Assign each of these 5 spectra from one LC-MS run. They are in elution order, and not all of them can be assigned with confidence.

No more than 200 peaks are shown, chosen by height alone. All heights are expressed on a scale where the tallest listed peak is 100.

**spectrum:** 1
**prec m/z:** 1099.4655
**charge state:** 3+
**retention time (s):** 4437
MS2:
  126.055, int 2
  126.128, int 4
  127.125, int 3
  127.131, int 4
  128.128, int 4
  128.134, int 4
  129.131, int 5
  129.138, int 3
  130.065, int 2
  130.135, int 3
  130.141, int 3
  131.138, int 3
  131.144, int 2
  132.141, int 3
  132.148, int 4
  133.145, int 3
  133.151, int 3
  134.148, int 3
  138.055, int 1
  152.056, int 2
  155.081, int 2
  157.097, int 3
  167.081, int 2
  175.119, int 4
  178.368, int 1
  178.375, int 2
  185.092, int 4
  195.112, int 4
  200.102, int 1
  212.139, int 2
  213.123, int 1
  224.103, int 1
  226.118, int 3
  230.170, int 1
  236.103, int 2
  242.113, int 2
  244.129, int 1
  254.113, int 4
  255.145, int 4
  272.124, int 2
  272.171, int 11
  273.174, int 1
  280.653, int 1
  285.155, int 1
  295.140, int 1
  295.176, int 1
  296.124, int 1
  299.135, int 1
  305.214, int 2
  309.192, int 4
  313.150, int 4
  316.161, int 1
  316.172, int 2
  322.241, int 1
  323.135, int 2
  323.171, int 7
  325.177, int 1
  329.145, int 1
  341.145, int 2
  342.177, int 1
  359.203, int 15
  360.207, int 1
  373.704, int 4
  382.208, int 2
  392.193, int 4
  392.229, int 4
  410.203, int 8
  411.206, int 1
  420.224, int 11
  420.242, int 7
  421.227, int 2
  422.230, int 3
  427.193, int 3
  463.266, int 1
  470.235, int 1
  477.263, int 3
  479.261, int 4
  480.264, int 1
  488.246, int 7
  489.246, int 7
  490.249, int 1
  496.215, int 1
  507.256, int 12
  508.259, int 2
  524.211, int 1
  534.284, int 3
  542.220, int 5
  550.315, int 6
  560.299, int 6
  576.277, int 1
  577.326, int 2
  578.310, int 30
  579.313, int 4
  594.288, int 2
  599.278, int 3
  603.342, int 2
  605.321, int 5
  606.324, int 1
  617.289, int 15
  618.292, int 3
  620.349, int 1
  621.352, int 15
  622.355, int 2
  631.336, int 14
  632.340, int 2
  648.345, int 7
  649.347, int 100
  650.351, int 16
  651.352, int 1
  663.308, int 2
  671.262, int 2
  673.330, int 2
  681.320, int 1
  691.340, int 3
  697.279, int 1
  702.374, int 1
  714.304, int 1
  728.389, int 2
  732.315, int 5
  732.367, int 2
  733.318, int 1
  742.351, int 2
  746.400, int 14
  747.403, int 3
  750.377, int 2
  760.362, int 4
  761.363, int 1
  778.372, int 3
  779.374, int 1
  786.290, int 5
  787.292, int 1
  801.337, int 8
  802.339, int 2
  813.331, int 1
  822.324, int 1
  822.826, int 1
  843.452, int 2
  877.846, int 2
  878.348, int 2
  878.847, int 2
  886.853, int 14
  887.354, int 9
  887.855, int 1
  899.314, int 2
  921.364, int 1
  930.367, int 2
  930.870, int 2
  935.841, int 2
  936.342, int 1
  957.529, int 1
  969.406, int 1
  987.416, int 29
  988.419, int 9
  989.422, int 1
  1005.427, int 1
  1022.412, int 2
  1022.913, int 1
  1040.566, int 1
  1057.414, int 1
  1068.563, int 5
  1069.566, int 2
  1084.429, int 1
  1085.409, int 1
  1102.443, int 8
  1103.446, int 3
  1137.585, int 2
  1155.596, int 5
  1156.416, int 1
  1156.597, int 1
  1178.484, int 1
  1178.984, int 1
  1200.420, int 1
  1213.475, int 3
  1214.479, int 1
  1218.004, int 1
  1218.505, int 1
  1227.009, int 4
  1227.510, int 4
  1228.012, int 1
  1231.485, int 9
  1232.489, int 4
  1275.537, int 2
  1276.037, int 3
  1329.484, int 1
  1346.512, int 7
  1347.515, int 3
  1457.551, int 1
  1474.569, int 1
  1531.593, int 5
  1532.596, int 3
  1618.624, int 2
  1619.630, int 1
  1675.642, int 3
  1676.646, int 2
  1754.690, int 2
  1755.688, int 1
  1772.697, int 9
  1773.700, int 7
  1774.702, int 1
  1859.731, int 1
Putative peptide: [+304.2071]-DGTAPPPQSPSSPGSGQDEDWS[+79.9663]DEESPR - 99%
Calculated monoisotopic mass: 3295.3751 Da
Precursor mass error: -0.1 ppm
Order taken from the database: P7-Q8, P10-S12, P13-E19, D20-W21
Annotation: 126.128 reporter ion; 127.125 reporter ion; 127.131 reporter ion; 128.128 reporter ion; 128.134 reporter ion; 129.131 reporter ion; 129.138 reporter ion; 130.135 reporter ion; 130.141 reporter ion; 131.138 reporter ion; 131.144 reporter ion; 132.141 reporter ion; 132.148 reporter ion; 133.145 reporter ion; 133.151 reporter ion; 134.148 reporter ion; 155.081 internal-PG; 157.097 internal-SP-CO; 167.081 internal-SP-H2O; 175.119 y1; 185.092 internal-SP; 195.112 internal-PP; 224.103 internal-SPG-H2O; 226.118 internal-PQ; 242.113 internal-SPG; 254.113 internal-SPS-H2O; 255.145 y2-NH3; 272.124 internal-SPS; 272.171 y2; 273.174 y2+i; 295.140 internal-PQS-H2O; 299.135 internal-PGSG; 305.214 whole tag; 313.150 internal-PQS; 323.171 internal-PPQ; 329.145 internal-SSPG; 342.177 y3-NH3; 359.203 y3; 360.207 y3+i; 410.203 internal-PPQS; 411.206 internal-PPQS+i; 420.224 internal-PPPQ; 420.242 b1; 421.227 internal-PPPQ+i; 427.193 internal-PGSGQ; 470.235 y4-H2O; 477.263 b2; 488.246 y4; 507.256 internal-PPPQS; 508.259 internal-PPPQS+i; 542.220 internal-PGSGQD; 550.315 a3; 560.299 b3-H2O; 578.310 b3; 579.313 b3+i; 594.288 internal-PPQSPS; 599.278 y5-H2O; 617.289 y5; 618.292 y5+i; 621.352 a4; 622.355 a4+i; 631.336 b4-H2O; 632.340 b4-H2O+i; 649.347 b4; 650.351 b4+i; 651.352 b4+2i; 714.304 y6-H2O; 728.389 b5-H2O; 732.315 y6; 733.318 y6+i; 746.400 b5; 747.403 b5+i; 801.337 y7-H3PO4; 802.339 y7-H3PO4+i; 843.452 b6; 886.853 y16-H3PO4(2+); 887.354 y16-H3PO4(2+)+i; 887.855 y16-H3PO4(2+)+2i; 899.314 y7; 930.367 y17-H3PO4(2+); 930.870 y17-H3PO4(2+)+i; 935.841 y16(2+); 936.342 y16(2+)+i; 987.416 y8-H3PO4; 988.419 y8-H3PO4+i; 989.422 y8-H3PO4+2i; 1022.412 y19-H3PO4(2+); 1022.913 y19-H3PO4(2+)+i; 1040.566 a8; 1068.563 b8; 1069.566 b8+i; 1102.443 y9-H3PO4; 1103.446 y9-H3PO4+i; 1137.585 b9-H2O; 1155.596 b9; 1156.597 b9+i; 1178.484 y22-H3PO4(2+); 1178.984 y22-H3PO4(2+)+i; 1200.420 y9; 1227.009 y23-H3PO4(2+); 1227.510 y23-H3PO4(2+)+i; 1228.012 y23-H3PO4(2+)+2i; 1231.485 y10-H3PO4; 1232.489 y10-H3PO4+i; 1275.537 y24-H3PO4(2+); 1276.037 y24-H3PO4(2+)+i; 1346.512 y11-H3PO4; 1347.515 y11-H3PO4+i; 1474.569 y12-H3PO4; 1531.593 y13-H3PO4; 1532.596 y13-H3PO4+i; 1618.624 y14-H3PO4; 1619.630 y14-H3PO4+i; 1675.642 y15-H3PO4; 1676.646 y15-H3PO4+i; 1772.697 y16-H3PO4; 1773.700 y16-H3PO4+i; 1774.702 y16-H3PO4+2i; 1859.731 y17-H3PO4

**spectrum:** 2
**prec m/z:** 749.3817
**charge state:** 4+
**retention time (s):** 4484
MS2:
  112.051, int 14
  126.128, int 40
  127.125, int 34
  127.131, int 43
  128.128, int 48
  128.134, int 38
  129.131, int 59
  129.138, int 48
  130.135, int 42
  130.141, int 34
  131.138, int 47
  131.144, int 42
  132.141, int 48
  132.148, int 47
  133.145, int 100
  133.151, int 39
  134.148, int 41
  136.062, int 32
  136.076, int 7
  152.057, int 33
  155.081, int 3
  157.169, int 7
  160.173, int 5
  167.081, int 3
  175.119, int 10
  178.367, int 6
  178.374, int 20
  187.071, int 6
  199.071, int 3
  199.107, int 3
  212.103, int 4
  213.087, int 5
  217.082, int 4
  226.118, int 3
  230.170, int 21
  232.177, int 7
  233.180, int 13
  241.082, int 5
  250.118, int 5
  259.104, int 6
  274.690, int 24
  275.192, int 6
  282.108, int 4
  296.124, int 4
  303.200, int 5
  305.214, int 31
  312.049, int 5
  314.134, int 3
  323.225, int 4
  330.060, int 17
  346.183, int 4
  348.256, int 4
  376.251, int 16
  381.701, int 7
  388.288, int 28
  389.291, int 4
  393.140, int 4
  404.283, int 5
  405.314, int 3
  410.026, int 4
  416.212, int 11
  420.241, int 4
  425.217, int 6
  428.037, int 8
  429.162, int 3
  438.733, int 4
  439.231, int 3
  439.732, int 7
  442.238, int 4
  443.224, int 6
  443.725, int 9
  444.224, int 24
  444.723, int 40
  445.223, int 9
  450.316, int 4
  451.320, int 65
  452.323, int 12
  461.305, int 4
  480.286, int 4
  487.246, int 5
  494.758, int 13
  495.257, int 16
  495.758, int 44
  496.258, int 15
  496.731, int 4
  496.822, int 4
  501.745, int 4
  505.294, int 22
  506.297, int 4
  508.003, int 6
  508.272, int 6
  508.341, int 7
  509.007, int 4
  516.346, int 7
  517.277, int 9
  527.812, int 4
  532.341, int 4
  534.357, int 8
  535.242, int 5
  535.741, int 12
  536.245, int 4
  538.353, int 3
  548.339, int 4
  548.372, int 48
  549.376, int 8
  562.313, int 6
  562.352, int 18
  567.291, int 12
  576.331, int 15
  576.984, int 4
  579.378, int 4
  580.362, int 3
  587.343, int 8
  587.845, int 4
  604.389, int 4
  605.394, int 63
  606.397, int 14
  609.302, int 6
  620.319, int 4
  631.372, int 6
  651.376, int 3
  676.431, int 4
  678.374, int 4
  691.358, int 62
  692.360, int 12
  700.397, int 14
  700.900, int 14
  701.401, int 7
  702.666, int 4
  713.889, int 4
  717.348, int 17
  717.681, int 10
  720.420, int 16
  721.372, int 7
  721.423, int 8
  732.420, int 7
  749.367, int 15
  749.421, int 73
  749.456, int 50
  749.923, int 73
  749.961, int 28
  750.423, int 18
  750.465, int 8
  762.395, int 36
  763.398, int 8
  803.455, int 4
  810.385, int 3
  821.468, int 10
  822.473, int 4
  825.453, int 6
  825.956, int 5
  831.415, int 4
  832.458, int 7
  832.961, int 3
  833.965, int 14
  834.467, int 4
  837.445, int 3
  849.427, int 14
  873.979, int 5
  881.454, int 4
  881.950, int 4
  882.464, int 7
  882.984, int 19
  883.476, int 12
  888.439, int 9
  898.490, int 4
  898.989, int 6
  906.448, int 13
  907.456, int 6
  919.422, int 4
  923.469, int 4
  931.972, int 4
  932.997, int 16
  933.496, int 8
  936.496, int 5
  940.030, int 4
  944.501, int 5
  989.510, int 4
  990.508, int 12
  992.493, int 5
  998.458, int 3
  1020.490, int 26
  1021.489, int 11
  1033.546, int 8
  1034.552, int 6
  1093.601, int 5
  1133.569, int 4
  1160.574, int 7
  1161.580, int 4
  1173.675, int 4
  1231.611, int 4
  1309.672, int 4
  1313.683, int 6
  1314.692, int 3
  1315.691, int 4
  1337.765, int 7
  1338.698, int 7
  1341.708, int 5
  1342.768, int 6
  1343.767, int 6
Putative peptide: [+304.2071]-AEADASGNLTK[+304.2071]ES[+79.9663]PDTNGPK[+304.2071] - 90%
Calculated monoisotopic mass: 2993.5165 Da
Precursor mass error: -6.3 ppm
Order taken from the database: T10-K11, S13-N17
Annotation: 126.128 reporter ion; 127.125 reporter ion; 127.131 reporter ion; 128.128 reporter ion; 128.134 reporter ion; 129.131 reporter ion; 129.138 reporter ion; 130.135 reporter ion; 130.141 reporter ion; 131.138 reporter ion; 131.144 reporter ion; 132.141 reporter ion; 132.148 reporter ion; 133.145 reporter ion; 133.151 reporter ion; 134.148 reporter ion; 259.104 internal-SGN; 274.690 y2(2+); 275.192 y2(2+)+i; 296.124 internal-PDT-H2O; 303.200 y3(2+); 305.214 whole tag; 314.134 internal-PDT; 348.256 a1; 376.251 b1; 451.320 y1; 452.323 y1+i; 505.294 b2; 506.297 b2+i; 508.272 y7-NH3(2+); 548.339 a3; 548.372 y2; 549.376 y2+i; 576.331 b3; 605.394 y3; 606.397 y3+i; 691.358 b4; 692.360 b4+i; 762.395 b5; 763.398 b5+i; 803.455 y5-NH3; 825.453 b11-NH3(2+); 825.956 b11-NH3(2+)+i; 831.415 b6-H2O; 833.965 b11(2+); 834.467 b11(2+)+i; 849.427 b6; 888.439 b7-H2O; 898.490 b12(2+); 898.989 b12(2+)+i; 906.448 b7; 907.456 b7+i; 932.997 b13-H3PO4(2+); 933.496 b13-H3PO4(2+)+i; 992.493 a8; 1020.490 b8; 1021.489 b8+i; 1133.569 b9

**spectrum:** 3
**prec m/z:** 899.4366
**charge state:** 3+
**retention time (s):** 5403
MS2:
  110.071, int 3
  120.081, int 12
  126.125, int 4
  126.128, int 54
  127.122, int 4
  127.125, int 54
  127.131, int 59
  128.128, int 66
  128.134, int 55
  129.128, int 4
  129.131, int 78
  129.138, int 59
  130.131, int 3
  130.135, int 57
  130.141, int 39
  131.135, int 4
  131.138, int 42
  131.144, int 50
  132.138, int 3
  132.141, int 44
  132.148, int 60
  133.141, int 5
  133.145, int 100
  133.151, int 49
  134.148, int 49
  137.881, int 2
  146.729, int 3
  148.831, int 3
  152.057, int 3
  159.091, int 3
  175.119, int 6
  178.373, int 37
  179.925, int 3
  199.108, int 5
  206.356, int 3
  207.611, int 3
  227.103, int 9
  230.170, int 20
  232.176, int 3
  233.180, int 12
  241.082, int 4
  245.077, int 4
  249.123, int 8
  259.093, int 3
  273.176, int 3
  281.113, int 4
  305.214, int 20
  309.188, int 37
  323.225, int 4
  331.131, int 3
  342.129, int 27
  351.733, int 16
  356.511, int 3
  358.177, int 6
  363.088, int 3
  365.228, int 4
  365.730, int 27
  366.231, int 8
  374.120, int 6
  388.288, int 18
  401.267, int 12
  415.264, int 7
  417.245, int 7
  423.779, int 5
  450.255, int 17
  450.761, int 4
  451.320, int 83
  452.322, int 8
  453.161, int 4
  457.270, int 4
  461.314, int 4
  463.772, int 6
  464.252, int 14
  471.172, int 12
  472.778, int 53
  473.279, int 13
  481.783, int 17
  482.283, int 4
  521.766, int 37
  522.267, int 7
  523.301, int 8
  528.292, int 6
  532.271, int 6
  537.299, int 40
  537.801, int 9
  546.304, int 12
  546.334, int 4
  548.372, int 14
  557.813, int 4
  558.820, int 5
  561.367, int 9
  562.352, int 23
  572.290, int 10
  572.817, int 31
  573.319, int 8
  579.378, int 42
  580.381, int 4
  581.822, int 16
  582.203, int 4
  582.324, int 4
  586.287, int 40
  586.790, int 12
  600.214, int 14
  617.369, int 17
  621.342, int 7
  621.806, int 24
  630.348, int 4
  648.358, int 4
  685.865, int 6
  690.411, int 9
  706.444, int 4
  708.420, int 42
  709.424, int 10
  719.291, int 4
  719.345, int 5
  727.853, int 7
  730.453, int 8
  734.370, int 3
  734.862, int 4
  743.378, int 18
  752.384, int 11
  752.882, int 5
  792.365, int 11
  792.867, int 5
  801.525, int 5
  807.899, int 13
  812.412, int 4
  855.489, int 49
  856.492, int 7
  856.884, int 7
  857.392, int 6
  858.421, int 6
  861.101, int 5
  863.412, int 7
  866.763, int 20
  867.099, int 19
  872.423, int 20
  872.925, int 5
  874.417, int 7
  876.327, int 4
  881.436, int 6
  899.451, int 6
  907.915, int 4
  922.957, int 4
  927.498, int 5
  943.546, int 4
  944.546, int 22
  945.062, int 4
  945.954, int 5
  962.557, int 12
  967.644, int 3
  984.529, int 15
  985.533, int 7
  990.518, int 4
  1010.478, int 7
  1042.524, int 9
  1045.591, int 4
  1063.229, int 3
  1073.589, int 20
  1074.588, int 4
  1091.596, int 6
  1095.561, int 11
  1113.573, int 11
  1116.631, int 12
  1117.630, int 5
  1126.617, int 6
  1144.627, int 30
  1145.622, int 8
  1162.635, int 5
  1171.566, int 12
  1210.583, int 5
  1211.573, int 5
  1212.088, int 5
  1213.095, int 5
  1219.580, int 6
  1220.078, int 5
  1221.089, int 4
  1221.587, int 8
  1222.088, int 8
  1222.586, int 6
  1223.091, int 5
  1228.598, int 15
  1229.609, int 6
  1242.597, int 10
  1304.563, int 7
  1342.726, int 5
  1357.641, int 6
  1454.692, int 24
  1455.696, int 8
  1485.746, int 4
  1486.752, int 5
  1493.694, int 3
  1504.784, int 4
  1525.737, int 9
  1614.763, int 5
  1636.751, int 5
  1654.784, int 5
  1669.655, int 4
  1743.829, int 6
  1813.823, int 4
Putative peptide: [+304.2071]-RSS[+79.9663]LVDEAPEDEEFEQK[+304.2071] - 70%; [+304.2071]-RS[+79.9663]SLVDEAPEDEEFEQK[+304.2071] - 30%
Annotation for the first candidate: 120.081 Imm-F; 126.125 reporter ion; 126.128 reporter ion; 127.122 reporter ion; 127.125 reporter ion; 127.131 reporter ion; 128.128 reporter ion; 128.134 reporter ion; 129.128 reporter ion; 129.131 reporter ion; 129.138 reporter ion; 130.131 reporter ion; 130.135 reporter ion; 130.141 reporter ion; 131.135 reporter ion; 131.138 reporter ion; 131.144 reporter ion; 132.138 reporter ion; 132.141 reporter ion; 132.148 reporter ion; 133.141 reporter ion; 133.145 reporter ion; 133.151 reporter ion; 134.148 reporter ion; 199.108 internal-PE-CO; 227.103 internal-PE; 241.082 internal-EE-H2O; 245.077 internal-DE; 259.093 internal-EE; 305.214 whole tag; 309.188 b3-H3PO4(2+); 342.129 internal-PED; 358.177 b3(2+); 365.730 b4-H3PO4(2+); 366.231 b4-H3PO4(2+)+i; 374.120 internal-EDE; 415.264 b5-H3PO4(2+); 451.320 y1; 452.322 y1+i; 461.314 b1; 464.252 b5(2+); 471.172 internal-PEDE; 472.778 b6-H3PO4(2+); 473.279 b6-H3PO4(2+)+i; 521.766 b6(2+); 522.267 b6(2+)+i; 537.299 b7-H3PO4(2+); 537.801 b7-H3PO4(2+)+i; 561.367 y2-H2O; 562.352 y2-NH3; 572.817 b8-H3PO4(2+); 573.319 b8-H3PO4(2+)+i; 579.378 y2; 580.381 y2+i; 586.287 b7(2+); 586.790 b7(2+)+i; 600.214 internal-PEDEE; 617.369 b3-H3PO4; 621.342 b9-H3PO4(2+); 621.806 b8(2+); 685.865 b10-H3PO4(2+); 690.411 y3-H2O; 708.420 y3; 709.424 y3+i; 719.345 y9-NH3(2+); 727.853 y9(2+); 730.453 b4-H3PO4; 743.378 b11-H3PO4(2+); 792.365 b11(2+); 792.867 b11(2+)+i; 807.899 b12-H3PO4(2+); 855.489 y4; 856.492 y4+i; 856.884 b12(2+); 857.392 b12(2+)+i; 872.423 b13-H3PO4(2+); 872.925 b13-H3PO4(2+)+i; 927.498 b5; 944.546 b6-H3PO4; 945.954 b14-H3PO4(2+); 984.529 y5; 985.533 y5+i; 1010.478 b15-H3PO4(2+); 1042.524 b6; 1073.589 b7-H3PO4; 1074.588 b7-H3PO4+i; 1095.561 y6-H2O; 1113.573 y6; 1144.627 b8-H3PO4; 1145.622 b8-H3PO4+i; 1171.566 b7; 1210.583 y7-H2O; 1228.598 y7; 1229.609 y7+i; 1242.597 b8; 1357.641 y8; 1454.692 y9; 1455.696 y9+i; 1485.746 b11-H3PO4; 1486.752 b11-H3PO4+i; 1525.737 y10; 1636.751 y11-H2O; 1654.784 y11; 1743.829 b13-H3PO4

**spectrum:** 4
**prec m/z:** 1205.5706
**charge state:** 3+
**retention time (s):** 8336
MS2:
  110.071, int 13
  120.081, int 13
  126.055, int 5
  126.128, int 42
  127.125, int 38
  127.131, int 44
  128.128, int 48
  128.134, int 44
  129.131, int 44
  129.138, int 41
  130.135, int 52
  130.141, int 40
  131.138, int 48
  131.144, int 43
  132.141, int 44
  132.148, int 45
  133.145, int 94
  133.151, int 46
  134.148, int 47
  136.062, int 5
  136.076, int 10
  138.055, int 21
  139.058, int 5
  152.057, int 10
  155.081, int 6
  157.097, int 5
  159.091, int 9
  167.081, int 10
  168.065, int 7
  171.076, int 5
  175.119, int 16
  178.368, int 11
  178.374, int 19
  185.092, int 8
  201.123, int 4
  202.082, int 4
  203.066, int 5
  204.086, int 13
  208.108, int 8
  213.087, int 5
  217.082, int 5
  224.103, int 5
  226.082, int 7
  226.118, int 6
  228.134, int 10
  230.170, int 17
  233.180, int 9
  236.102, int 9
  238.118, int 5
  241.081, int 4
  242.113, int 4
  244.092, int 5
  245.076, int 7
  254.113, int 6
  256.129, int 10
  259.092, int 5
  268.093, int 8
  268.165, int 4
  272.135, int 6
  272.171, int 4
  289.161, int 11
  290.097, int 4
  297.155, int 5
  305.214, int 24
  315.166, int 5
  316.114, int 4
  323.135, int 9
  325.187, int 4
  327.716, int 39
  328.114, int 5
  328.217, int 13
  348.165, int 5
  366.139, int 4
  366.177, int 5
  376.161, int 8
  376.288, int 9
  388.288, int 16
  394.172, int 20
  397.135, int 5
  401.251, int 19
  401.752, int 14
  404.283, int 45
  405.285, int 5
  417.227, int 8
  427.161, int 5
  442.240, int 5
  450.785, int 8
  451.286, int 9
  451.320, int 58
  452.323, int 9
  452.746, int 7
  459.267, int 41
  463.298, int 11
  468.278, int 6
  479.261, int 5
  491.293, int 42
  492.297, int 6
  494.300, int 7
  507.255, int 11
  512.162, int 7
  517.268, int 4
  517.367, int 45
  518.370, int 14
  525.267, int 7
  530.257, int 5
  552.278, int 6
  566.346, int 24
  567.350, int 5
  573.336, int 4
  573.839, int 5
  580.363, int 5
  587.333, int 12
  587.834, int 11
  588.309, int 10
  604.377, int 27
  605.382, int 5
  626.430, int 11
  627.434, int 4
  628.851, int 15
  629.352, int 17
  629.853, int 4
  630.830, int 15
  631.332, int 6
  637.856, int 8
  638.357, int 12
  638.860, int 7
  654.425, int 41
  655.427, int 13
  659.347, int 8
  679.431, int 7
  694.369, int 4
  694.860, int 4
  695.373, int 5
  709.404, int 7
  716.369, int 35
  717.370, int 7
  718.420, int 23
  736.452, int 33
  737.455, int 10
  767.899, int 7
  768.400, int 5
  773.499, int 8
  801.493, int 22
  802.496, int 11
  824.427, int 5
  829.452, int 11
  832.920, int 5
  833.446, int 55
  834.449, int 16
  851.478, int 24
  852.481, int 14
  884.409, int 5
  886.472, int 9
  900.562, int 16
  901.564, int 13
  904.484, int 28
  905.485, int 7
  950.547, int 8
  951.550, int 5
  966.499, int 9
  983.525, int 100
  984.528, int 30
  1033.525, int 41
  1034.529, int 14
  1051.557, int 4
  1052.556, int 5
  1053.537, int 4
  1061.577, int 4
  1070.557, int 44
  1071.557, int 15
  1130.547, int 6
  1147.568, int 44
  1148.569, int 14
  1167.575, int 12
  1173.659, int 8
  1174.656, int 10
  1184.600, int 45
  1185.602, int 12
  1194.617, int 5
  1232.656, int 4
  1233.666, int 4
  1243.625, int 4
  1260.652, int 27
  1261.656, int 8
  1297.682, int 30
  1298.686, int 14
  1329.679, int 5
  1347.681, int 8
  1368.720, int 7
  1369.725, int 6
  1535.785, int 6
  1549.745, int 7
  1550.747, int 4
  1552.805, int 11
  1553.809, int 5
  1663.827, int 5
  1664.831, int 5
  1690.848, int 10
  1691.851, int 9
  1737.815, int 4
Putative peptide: [+304.2071]-WLNDAENLSSDSTASS[+79.9663]PSALNSPGLGAEGLNR - 50%; [+304.2071]-WLNDAENLSSDSTAS[+79.9663]SPSALNSPGLGAEGLNR - 15%; [+304.2071]-WLNDAENLSSDS[+79.9663]TASSPSALNSPGLGAEGLNR - 15%; [+304.2071]-WLNDAENLSSDST[+79.9663]ASSPSALNSPGLGAEGLNR - 5%
Annotation for the first candidate: 126.128 reporter ion; 127.125 reporter ion; 127.131 reporter ion; 128.128 reporter ion; 128.134 reporter ion; 129.131 reporter ion; 129.138 reporter ion; 130.135 reporter ion; 130.141 reporter ion; 131.138 reporter ion; 131.144 reporter ion; 132.141 reporter ion; 132.148 reporter ion; 133.145 reporter ion; 133.151 reporter ion; 134.148 reporter ion; 155.081 internal-PG; 157.097 internal-PS-CO; 159.091 Imm-W; 167.081 internal-PS-H2O; 175.119 y1; 185.092 internal-PS; 201.123 internal-LS; 202.082 internal-NS; 203.066 internal-SD; 224.103 internal-SPG-H2O; 226.082 internal-EN-H2O; 228.134 internal-LN; 238.118 internal-PSA-H2O; 242.113 internal-SPG; 244.092 internal-EN; 256.129 internal-PSA; 268.165 internal-PGL; 272.135 y2-NH3; 289.161 y2; 290.097 internal-SSD; 297.155 internal-NLS-H2O; 305.214 whole tag; 315.166 internal-NLS; 316.114 internal-DAE; 325.187 internal-PGLG; 442.240 y4-NH3; 459.267 y4; 463.298 a1; 491.293 b1; 492.297 b1+i; 525.267 internal-PGLGAE; 588.309 y5; 604.377 b2; 605.382 b2+i; 659.347 y6; 716.369 y7; 717.370 y7+i; 718.420 b3; 767.899 y16-H2O(2+); 768.400 y16-H2O(2+)+i; 829.452 y8; 833.446 b4; 834.449 b4+i; 886.472 y9; 904.484 b5; 905.485 b5+i; 966.499 y10-NH3; 983.525 y10; 984.528 y10+i; 1033.525 b6; 1034.529 b6+i; 1052.556 y11-H2O; 1053.537 y11-NH3; 1070.557 y11; 1071.557 y11+i; 1130.547 b7-NH3; 1147.568 b7; 1148.569 b7+i; 1167.575 y12-NH3; 1184.600 y12; 1185.602 y12+i; 1232.656 a8; 1233.666 a8+i; 1243.625 b8-NH3; 1260.652 b8; 1261.656 b8+i; 1297.682 y13; 1298.686 y13+i; 1329.679 b9-H2O; 1347.681 b9; 1368.720 y14; 1369.725 y14+i; 1535.785 y16-NH3; 1549.745 b11; 1550.747 b11+i; 1552.805 y16; 1553.809 y16+i; 1737.815 b13

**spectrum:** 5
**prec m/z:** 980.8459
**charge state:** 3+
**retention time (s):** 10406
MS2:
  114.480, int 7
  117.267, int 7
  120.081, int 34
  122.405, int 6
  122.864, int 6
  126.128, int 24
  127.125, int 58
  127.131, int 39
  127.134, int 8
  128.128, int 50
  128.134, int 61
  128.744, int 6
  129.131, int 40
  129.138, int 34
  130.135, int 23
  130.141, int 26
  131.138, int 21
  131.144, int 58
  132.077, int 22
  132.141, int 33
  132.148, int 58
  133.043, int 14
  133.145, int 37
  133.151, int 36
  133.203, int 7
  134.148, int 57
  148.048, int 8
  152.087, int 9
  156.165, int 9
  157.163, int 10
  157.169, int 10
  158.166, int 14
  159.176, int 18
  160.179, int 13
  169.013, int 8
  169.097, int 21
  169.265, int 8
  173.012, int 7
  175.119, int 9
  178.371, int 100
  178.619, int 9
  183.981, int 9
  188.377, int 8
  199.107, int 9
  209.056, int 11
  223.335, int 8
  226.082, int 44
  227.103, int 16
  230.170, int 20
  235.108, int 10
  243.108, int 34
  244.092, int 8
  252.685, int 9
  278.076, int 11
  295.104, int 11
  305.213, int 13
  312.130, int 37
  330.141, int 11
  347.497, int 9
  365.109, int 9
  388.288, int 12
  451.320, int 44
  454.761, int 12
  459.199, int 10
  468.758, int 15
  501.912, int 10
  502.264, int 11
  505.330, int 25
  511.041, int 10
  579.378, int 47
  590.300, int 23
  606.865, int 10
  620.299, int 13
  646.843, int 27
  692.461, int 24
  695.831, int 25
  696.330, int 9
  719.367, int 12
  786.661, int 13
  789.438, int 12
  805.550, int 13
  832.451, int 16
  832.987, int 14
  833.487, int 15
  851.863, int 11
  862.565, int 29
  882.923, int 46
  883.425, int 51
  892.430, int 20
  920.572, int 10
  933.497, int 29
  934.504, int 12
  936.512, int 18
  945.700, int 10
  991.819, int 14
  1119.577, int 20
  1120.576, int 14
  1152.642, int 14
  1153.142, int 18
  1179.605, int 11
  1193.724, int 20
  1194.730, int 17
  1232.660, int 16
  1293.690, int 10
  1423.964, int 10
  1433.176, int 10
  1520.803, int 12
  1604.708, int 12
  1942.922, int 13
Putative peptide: [+304.2071]-SLSQS[+79.9663]FENLLDEPAYGLIQK[+304.2071] - 70%; [+304.2071]-SLS[+79.9663]QSFENLLDEPAYGLIQK[+304.2071] - 25%
Annotation for the first candidate: 120.081 Imm-F; 126.128 reporter ion; 127.125 reporter ion; 127.131 reporter ion; 127.134 reporter ion; 128.128 reporter ion; 128.134 reporter ion; 129.131 reporter ion; 129.138 reporter ion; 130.135 reporter ion; 130.141 reporter ion; 131.138 reporter ion; 131.144 reporter ion; 132.141 reporter ion; 132.148 reporter ion; 133.145 reporter ion; 133.151 reporter ion; 134.148 reporter ion; 305.213 whole tag; 451.320 y1; 502.264 internal-PAYGL; 505.330 b2; 579.378 y2; 692.461 y3; 789.438 b5-H3PO4; 805.550 y4; 862.565 y5; 936.512 b6-H3PO4; 1179.605 b8-H3PO4; 1193.724 y8; 1194.730 y8+i

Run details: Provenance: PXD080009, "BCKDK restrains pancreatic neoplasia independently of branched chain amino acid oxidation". Organism: Mus musculus. Mouse pancreas tissue from a KRAS G12D PanIN model was analysed to study the role of BCKDK and BCKDH complex loss in pancreatic neoplasia. Phosphopeptides were enriched and quantified with TMT 16-plex labelling. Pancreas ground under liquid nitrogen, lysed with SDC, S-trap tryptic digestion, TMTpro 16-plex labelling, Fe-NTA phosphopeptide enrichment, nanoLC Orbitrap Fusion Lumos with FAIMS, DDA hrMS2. Sample conditions: material: pancreas tissue; extract: phosphopeptide enrichment (Fe-NTA). Digestion protease: trypsin. Note that the data were acquired on Orbitrap Fusion Lumos with HCD fragmentation.